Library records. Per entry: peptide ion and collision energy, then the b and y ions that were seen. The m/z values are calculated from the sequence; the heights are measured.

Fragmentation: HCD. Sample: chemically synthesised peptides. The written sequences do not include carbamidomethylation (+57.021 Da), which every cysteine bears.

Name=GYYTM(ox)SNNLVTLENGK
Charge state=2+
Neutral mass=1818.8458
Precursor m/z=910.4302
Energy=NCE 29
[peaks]
147.113: 4 (y1)
204.134: 16 (y2)
221.092: 11 (b2)
318.177: 41 (y3)
384.155: 13 (b3)
447.220: 43 (y4)
485.203: 9 (b4)
560.304: 33 (y5)
632.238: 3 (b5)
661.352: 100 (y6)
668.332: 5 (y12(2+))
718.856: 9 (y13(2+))
760.420: 45 (y7)
800.388: 2 (y14(2+))
873.504: 15 (y8)
947.356: 2 (b8)
987.547: 16 (y9)
1060.440: 5 (b9)
1101.590: 17 (y10)
1159.509: 3 (b10)
1188.622: 44 (y11)
1335.657: 18 (y12)
1436.705: 18 (y13)
1599.768: 2 (y14)
$$$$

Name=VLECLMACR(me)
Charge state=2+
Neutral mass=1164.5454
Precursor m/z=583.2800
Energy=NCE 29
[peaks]
189.135: 10 (y1)
213.160: 40 (b2)
342.202: 11 (b3)
349.165: 8 (y2)
412.682: 4 (y6(2+))
420.202: 35 (y3)
477.204: 4 (y7(2+))
502.233: 4 (b4)
533.746: 4 (y8(2+))
551.243: 54 (y4)
664.327: 41 (y5)
824.358: 59 (y6)
953.400: 100 (y7)
1066.484: 13 (y8)
$$$$

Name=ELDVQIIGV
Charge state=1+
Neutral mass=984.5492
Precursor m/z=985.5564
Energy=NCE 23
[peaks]
358.161: 5 (b3)
401.276: 2 (y4)
457.229: 8 (b4)
529.334: 10 (y5)
585.288: 34 (b5)
698.372: 100 (b6)
811.456: 59 (b7)
868.477: 17 (b8)
$$$$

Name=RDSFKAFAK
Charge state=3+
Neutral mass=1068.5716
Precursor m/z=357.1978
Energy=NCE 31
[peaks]
147.113: 63 (y1)
183.113: 2 (y3(2+))
218.150: 79 (y2)
218.631: 3 (y4(2+))
272.135: 46 (b2)
282.679: 7 (y5(2+))
317.669: 4 (b5(2+))
353.188: 52 (b6(2+))
356.213: 7 (y6(2+))
359.167: 96 (b3)
365.218: 60 (y3)
399.729: 6 (y7(2+))
426.722: 17 (b7(2+))
436.255: 100 (y4)
506.236: 93 (b4)
564.350: 24 (y5)
634.331: 34 (b5)
705.368: 22 (b6)
$$$$

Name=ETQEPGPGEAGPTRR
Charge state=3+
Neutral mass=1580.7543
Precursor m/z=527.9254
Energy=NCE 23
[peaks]
231.098: 1 (b2)
470.752: 2 (y9(2+))
488.199: 2 (b4)
499.262: 4 (y10(2+))
547.789: 100 (y11(2+))
612.310: 11 (y12(2+))
676.339: 6 (y13(2+))
$$$$

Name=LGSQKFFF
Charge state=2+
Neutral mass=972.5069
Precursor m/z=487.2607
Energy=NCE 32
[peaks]
166.086: 100 (y1)
171.113: 36 (b2)
313.155: 26 (y2)
514.298: 11 (b5)
588.318: 30 (y4)
661.367: 36 (b6)
716.377: 7 (y5)
803.409: 9 (y6)
808.435: 17 (b7)
860.430: 32 (y7)
$$$$

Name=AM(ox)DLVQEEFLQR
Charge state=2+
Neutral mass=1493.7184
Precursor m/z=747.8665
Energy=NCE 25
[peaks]
175.119: 12 (y1)
219.080: 24 (b2)
303.178: 17 (y2)
334.107: 54 (b3)
416.262: 16 (y3)
447.191: 48 (b4)
524.775: 1 (y8(2+))
546.259: 33 (b5)
563.330: 20 (y4)
674.318: 7 (b6)
692.373: 22 (y5)
712.348: 3 (y11(2+))
803.360: 4 (b7)
821.415: 37 (y6)
949.474: 100 (y7)
1048.542: 60 (y8)
1079.471: 4 (b9)
1161.626: 11 (y9)
1192.555: 3 (b10)
1276.653: 34 (y10)
1320.614: 2 (b11)
$$$$

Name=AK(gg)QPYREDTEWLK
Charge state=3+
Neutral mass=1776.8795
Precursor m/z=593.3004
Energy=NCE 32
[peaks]
147.113: 24 (y1)
260.197: 14 (y2)
314.182: 13 (b2)
442.241: 15 (b3)
446.276: 7 (y3)
538.772: 2 (y8(2+))
620.304: 5 (y9(2+))
666.813: 4 (b10(2+))
668.830: 100 (y10(2+))
676.366: 6 (y5)
732.859: 60 (y11(2+))
791.393: 3 (y6)
853.928: 5 (y12(2+))
920.436: 3 (y7)
1332.618: 4 (b10)
$$$$

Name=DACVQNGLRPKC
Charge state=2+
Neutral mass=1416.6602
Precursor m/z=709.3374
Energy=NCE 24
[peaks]
179.048: 40 (y1)
187.071: 13 (b2)
347.102: 100 (b3)
404.196: 82 (y3)
446.170: 42 (b4)
536.290: 15 (y9(2+))
560.297: 35 (y4)
574.229: 12 (b5)
616.305: 89 (y10(2+))
620.317: 14 (b11(2+))
651.824: 80 (y11(2+))
730.403: 62 (y6)
844.446: 51 (y7)
858.377: 12 (b8)
972.504: 73 (y8)
1014.479: 69 (b9)
1071.573: 28 (y9)
1239.626: 9 (b11)
$$$$

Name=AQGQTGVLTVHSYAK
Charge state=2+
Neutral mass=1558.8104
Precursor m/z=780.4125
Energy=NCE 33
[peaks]
147.113: 35 (y1)
200.103: 96 (b2)
218.150: 12 (y2)
257.124: 44 (b3)
381.213: 28 (y3)
468.245: 54 (y4)
588.325: 10 (y11(2+))
605.304: 95 (y5)
680.865: 27 (y13(2+))
704.373: 27 (y6)
805.420: 55 (y7)
918.504: 100 (y8)
1017.573: 14 (y9)
1074.594: 91 (y10)
1175.642: 72 (y11)
1360.722: 73 (y13)
$$$$